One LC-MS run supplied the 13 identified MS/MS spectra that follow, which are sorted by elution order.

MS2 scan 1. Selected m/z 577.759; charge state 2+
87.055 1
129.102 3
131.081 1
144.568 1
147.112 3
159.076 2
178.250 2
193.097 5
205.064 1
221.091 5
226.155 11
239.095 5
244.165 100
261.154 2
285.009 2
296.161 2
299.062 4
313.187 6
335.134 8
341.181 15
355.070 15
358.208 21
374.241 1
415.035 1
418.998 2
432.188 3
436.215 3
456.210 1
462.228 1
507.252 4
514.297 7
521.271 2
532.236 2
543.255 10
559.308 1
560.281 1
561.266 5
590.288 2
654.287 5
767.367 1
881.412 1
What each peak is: y4 = 436.215, y5 = 507.252, y6 = 654.287, y7 = 767.367, y8 = 881.412, b2 = 159.076, y6-CH4SO = 590.288, a2 = 131.081, imm(N) = 87.055
First choice: SADNLM(+15.99)ASSSR
Confidence in the match: very likely
Next best: none
Mods: oxidation on M6; Chemical formula: C43H75N15O20S; Residues whose order the peaks leave open: S1-A2, S8-R11

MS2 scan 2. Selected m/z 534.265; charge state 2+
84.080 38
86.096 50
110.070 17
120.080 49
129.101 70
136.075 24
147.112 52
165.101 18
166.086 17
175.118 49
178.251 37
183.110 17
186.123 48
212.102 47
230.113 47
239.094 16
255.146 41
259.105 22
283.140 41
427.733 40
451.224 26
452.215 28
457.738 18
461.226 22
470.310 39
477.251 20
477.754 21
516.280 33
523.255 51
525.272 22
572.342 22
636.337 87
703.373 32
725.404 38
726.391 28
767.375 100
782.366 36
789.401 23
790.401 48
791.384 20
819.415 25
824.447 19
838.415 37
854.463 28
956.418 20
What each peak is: y1 = 147.112, y4 = 452.215, y5 = 523.255, y6 = 636.337, y7 = 767.375, y8 = 838.415, b3 = 230.113, y1-H2O = 129.101, y6-CH4SO = 572.342, y9-H2O++ = 461.226, b3-H2O = 212.102, b4-H2O = 283.140, imm(K-NH3) = 84.080, imm(L/I) = 86.096
First choice: AGTAMLAM(+15.99)SAK
Confidence in the match: near certain
Next best: none
Mods: oxidation on M8; Chemical formula: C43H78N12O15S2; Residues whose order the peaks leave open: A1-T3, M8-A10

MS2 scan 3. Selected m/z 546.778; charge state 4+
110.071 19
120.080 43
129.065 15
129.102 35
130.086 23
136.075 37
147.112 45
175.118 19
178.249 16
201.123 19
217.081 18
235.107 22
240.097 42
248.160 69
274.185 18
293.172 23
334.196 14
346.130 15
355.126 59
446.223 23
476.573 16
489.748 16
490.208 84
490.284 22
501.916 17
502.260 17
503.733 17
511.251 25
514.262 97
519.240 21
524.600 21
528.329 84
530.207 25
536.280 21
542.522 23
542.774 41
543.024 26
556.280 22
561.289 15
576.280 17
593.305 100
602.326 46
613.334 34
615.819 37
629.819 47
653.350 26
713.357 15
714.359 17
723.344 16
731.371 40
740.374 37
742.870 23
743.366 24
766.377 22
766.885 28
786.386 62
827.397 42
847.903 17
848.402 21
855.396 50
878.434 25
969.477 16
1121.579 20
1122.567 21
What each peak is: y1 = 147.112, y2 = 248.160, y4 = 490.284, y5 = 653.350, y6 = 827.397, y11++ = 714.359, y11+++ = 476.573, y12++ = 742.870, y13++ = 786.386, y13+++ = 524.600, b4 = 514.262, b5 = 613.334, b10 = 1121.579, b10++ = 561.289, b11++ = 629.819, b13++ = 766.377, b13+++ = 511.251, b14++ = 847.903, y1-H2O = 129.102, y1-NH3 = 130.086, parent-NH3++++ = 542.522, imm(H) = 110.071, imm(Y) = 136.075, parent-NH3++++ isotope = 542.774, parent-NH3++++ 2nd isotope = 543.024, y12++ isotope = 743.366, b13++ isotope = 766.885, b14++ isotope = 848.402
First choice: LRDEVSGNHLHVC[+71.0371]YIETK
Confidence in the match: very likely
Next best: none

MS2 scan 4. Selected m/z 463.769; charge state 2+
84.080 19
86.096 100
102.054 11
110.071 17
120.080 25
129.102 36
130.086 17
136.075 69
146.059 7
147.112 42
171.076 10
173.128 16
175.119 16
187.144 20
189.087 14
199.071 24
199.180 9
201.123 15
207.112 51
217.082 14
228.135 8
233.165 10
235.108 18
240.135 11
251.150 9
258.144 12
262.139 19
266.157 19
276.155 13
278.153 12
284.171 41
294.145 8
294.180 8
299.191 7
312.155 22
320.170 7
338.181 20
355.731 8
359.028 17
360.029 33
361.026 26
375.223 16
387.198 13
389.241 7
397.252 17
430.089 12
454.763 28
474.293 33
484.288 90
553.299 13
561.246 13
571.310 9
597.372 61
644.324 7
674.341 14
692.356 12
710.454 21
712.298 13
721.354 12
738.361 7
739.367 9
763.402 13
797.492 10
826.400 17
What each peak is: y1 = 147.112, y2 = 284.171, y3 = 397.252, y4 = 484.288, y5 = 597.372, y5++ = 299.191, y6 = 710.454, y6++ = 355.731, y7 = 797.492, b2 = 217.082, y1-H2O = 129.102, y1-NH3 = 130.086, b2-H2O = 199.071, b3-H2O = 312.155, a1 = 102.054, a2 = 189.087, parent-H2O++ = 454.763, int(SL-CO) = 173.128, int(SL) = 201.123, int(LH) = 251.150, int(SLH-H2O) = 320.170, int(SLH) = 338.181, imm(K-NH3) = 84.080, imm(L/I) = 86.096, imm(H) = 110.071
First choice: ESLLSLHK
Confidence in the match: near certain
Next best: none
Mods: none; Chemical formula: C41H71N11O13; Residues whose order the peaks leave open: none

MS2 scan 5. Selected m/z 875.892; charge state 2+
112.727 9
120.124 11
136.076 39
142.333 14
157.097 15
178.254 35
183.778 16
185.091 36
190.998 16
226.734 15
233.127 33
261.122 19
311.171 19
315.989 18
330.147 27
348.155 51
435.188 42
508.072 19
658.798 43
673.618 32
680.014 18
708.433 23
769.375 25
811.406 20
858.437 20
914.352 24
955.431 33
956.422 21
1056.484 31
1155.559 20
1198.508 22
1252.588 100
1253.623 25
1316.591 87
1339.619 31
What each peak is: y6 = 769.375, y8 = 955.431, y9 = 1056.484, y11 = 1316.591, y11++ = 658.798, b2 = 185.091, b3 = 348.155, b4 = 435.188, y11-CH4SO = 1252.588, y12-CH4SO = 1339.619, b3-H2O = 330.147, a2 = 157.097, int(PY-CO) = 233.127, int(PY) = 261.122, imm(Y) = 136.076
First choice: SPYSPYTGEGM(+15.99)LYNR
Confidence in the match: very likely
Next best: none
Mods: oxidation on M11; Chemical formula: C77H111N19O26S; Residues whose order the peaks leave open: S1-P2, P5-Y6, G8-E9, G10-R15

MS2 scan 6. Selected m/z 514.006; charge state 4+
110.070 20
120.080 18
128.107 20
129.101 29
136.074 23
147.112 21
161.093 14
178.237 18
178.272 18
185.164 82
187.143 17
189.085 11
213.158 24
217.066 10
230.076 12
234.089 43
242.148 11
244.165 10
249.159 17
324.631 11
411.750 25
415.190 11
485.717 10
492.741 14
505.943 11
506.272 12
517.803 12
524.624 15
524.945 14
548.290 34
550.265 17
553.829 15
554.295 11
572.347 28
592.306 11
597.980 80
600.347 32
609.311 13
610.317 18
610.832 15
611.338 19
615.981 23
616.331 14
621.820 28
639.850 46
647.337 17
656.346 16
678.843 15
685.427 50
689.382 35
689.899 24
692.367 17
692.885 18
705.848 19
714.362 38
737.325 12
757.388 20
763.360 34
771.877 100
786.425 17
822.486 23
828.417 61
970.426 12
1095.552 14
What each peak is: y5 = 572.347, y6 = 685.427, y7 = 822.486, y7++ = 411.750, y10++ = 553.829, y11++ = 611.338, y12++ = 639.850, y13++ = 689.382, y15++ = 786.425, y15+++ = 524.624, y17+++ = 597.980, a2 = 234.089, int(GDG) = 230.076, imm(H) = 110.070, imm(Y) = 136.074
First choice: SC[+71.0371]GYGHVGDGNIHLNIAVR
Confidence in the match: very likely
Next best: none

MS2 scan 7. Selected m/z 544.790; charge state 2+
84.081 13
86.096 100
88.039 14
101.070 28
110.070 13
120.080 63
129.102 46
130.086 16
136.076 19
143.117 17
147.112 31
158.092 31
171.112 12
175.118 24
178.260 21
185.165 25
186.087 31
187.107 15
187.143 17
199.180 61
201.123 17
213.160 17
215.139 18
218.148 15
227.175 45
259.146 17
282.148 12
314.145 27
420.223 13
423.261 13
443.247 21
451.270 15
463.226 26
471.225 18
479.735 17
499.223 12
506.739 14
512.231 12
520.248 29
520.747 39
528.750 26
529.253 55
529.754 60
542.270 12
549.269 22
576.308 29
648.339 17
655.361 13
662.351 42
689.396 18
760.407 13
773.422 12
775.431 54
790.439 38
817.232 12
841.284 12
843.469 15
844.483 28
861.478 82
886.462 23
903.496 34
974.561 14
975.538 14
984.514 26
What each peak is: y1 = 147.112, y3 = 420.223, y4 = 549.269, y5 = 662.351, y6 = 775.431, y7 = 903.496, b2 = 186.087, b3 = 314.145, y1-H2O = 129.102, y1-NH3 = 130.086, y7-NH3 = 886.462, y7-H2O++ = 443.247, a2 = 158.092, imm(K-NH3) = 84.081, imm(L/I) = 86.096, imm(Q) = 101.070
First choice: NAQLLESWK
Confidence in the match: near certain
Next best: none
Mods: none; Chemical formula: C49H77N13O15; Residues whose order the peaks leave open: N1-A2, S7-W8

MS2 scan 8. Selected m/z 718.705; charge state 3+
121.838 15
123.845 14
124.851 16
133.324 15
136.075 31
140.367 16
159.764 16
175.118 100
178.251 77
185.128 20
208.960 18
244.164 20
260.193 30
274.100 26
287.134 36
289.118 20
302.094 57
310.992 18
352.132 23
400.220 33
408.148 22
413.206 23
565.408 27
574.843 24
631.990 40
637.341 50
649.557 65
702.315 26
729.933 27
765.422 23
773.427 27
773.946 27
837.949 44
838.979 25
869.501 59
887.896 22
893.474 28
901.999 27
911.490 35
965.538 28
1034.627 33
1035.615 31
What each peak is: y1 = 175.118, y5 = 637.341, y6 = 765.422, y9 = 1034.627, y13++ = 729.933, y14++ = 773.427, y15++ = 837.949, y16++ = 901.999, b3 = 352.132, y16-NH3++ = 893.474, int(SPDL) = 413.206
First choice: FGM(+15.99)QESPDLVGVLKPHIDR
Confidence in the match: very likely
Next best: none
Mods: oxidation on M3; Chemical formula: C95H152N26O29S; Residues whose order the peaks leave open: F1-M3, P7-V10, G11-L13, P15-D18

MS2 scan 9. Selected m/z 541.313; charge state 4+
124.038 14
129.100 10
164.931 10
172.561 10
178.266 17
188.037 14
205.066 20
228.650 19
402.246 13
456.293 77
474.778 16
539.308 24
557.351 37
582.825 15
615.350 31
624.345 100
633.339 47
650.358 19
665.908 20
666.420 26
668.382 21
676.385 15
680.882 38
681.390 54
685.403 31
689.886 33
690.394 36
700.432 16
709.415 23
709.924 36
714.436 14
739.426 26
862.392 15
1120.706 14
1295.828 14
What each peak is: y4 = 456.293, y4++ = 228.650, y5 = 557.351, y6 = 685.403, b8++ = 474.778, b9++ = 539.308, b10++ = 582.825, b11++ = 633.339, b12++ = 689.886, b13++ = 739.426, y6-NH3 = 668.382, b11-H2O++ = 624.345, b12-H2O++ = 680.882, b12-H2O++ isotope = 681.390, b12++ isotope = 690.394
First choice: RLVELLSHESTLVQTPALR
Confidence in the match: very likely
Next best: none
Mods: none; Chemical formula: C95H164N28O29; Residues whose order the peaks leave open: R1-H8, P16-R19

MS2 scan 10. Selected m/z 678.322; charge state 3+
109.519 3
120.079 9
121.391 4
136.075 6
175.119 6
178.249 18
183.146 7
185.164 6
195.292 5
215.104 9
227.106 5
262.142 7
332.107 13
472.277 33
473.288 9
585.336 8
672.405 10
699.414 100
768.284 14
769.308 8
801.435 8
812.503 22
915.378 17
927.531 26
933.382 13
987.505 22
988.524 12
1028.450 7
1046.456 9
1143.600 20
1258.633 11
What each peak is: y2 = 262.142, y4 = 472.277, y6 = 672.405, y7 = 801.435, y9 = 987.505, b7 = 933.382, b8 = 1046.456, b6-H2O = 768.284, b7-H2O = 915.378, b8-H2O = 1028.450, imm(F) = 120.079
First choice: EEFEHNFIGEESLPLDK
Confidence in the match: very likely
Next best: none
Mods: none; Chemical formula: C91H133N21O32; Residues whose order the peaks leave open: E1-F7, G9-E10, S12-L13, P14-L15, D16-K17

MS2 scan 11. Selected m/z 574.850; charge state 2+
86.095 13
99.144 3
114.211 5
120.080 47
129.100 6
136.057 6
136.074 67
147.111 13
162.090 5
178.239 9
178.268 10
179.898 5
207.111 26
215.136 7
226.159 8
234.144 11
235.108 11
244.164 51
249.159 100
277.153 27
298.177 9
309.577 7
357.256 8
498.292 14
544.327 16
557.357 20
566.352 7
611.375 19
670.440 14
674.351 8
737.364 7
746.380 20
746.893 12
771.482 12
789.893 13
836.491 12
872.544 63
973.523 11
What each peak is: y1 = 147.111, y2 = 244.164, y3 = 357.256, y5 = 557.357, y6 = 670.440, y7 = 771.482, y8 = 872.544, b2 = 277.153, y1-H2O = 129.100, a2 = 249.159, int(LT) = 215.136, imm(L/I) = 86.095, imm(Y) = 136.074
First choice: YLTTLVTIPK
Confidence in the match: near certain
Next best: none
Mods: none; Chemical formula: C55H93N11O15; Residues whose order the peaks leave open: Y1-L2, V6-T7

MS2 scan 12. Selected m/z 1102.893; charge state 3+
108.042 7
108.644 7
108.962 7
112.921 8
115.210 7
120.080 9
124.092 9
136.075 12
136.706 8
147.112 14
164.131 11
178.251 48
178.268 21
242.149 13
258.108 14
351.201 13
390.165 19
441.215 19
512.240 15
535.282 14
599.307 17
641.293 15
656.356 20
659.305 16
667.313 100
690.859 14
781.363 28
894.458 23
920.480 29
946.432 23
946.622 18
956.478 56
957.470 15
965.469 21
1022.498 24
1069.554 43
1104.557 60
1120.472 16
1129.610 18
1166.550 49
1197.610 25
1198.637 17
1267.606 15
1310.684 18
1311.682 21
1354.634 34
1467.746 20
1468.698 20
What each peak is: y1 = 147.112, y3 = 441.215, y5 = 667.313, y6 = 781.363, y8 = 965.469, y9 = 1022.498, y11 = 1166.550, y12 = 1267.606, y13 = 1354.634, b6 = 659.305, b9 = 956.478, b10 = 1069.554, b11 = 1197.610, b12 = 1310.684, b6-H2O = 641.293, int(IQ) = 242.149, int(PEY) = 390.165, imm(Y) = 136.075, b12 isotope = 1311.682
First choice: LPATEM(+15.99)SPLIQLSVGSQAISTGSGALNPEYMK
Confidence in the match: very likely
Next best: none
Mods: oxidation on M6; Chemical formula: C143H236N36O49S2; Residues whose order the peaks leave open: L1-M6, S7-L9, S13-I19, G22-S23, A25-L26, P28-E29, Y30-M31

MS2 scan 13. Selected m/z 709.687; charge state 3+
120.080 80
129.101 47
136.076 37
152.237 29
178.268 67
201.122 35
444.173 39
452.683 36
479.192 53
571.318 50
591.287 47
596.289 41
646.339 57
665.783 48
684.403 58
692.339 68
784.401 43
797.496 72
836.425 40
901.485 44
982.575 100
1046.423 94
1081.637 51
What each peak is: y5 = 571.318, y6 = 684.403, y7 = 797.496, y9 = 982.575, y10 = 1081.637, b9++ = 452.683, b11 = 1046.423, b14++ = 665.783, b10-H2O++ = 479.192, int(LS) = 201.122, imm(F) = 120.080
First choice: HDDGSTGFSAAVNAILSSHLK
Confidence in the match: very likely
Next best: none
Mods: none; Chemical formula: C91H143N27O32; Residues whose order the peaks leave open: H1-S9, N13-A14, S17-K21

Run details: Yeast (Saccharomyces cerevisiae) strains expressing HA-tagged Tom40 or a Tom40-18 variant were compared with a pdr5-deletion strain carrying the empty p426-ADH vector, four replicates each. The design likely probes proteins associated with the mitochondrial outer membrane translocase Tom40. Experimental condition: organism: Saccharomyces cerevisiae. The enzyme used for digestion was trypsin. The fragmentation method was HCD.